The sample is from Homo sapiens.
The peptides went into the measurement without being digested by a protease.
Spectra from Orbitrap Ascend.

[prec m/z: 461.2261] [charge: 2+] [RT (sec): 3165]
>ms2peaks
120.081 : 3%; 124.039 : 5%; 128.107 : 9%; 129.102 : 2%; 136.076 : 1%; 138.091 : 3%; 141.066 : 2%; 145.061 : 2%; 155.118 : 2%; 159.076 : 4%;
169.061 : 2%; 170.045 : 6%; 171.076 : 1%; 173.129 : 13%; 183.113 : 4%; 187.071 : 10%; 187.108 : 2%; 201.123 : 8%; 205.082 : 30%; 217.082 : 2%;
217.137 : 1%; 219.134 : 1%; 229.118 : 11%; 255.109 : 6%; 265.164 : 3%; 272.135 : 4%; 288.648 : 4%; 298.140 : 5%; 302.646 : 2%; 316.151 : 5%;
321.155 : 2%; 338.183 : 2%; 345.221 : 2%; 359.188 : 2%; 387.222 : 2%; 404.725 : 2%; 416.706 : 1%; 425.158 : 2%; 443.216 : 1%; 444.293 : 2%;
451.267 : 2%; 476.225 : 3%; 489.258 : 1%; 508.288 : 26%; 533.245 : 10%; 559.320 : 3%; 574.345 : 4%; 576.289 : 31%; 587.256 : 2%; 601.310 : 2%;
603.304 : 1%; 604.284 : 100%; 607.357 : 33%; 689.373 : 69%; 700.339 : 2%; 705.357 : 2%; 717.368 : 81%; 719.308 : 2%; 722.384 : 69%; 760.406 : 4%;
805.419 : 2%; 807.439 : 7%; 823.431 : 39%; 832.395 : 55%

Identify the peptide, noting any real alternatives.
DRFGGALDA
Confidence in the match: very high

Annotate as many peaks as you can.
y2 = 205.082, b2 = 272.135, b4 = 476.225, b5 = 533.245, b6 = 604.284, b6++ = 302.646, b7 = 717.368, b7++ = 359.188, b8 = 832.395, y2-H2O = 187.071, b2-NH3 = 255.109, b6-NH3 = 587.256, b7-NH3 = 700.339, a6 = 576.289, a7 = 689.373, int. LD = 229.118, Imm-F = 120.081
Probably mixed in: VTDVGIRY (2+), giving b2 = 201.123, b3 = 316.151, y2 = 338.183, y3 = 451.267, y4 = 508.288, y5 = 607.357, y6 = 722.384, y7 = 823.431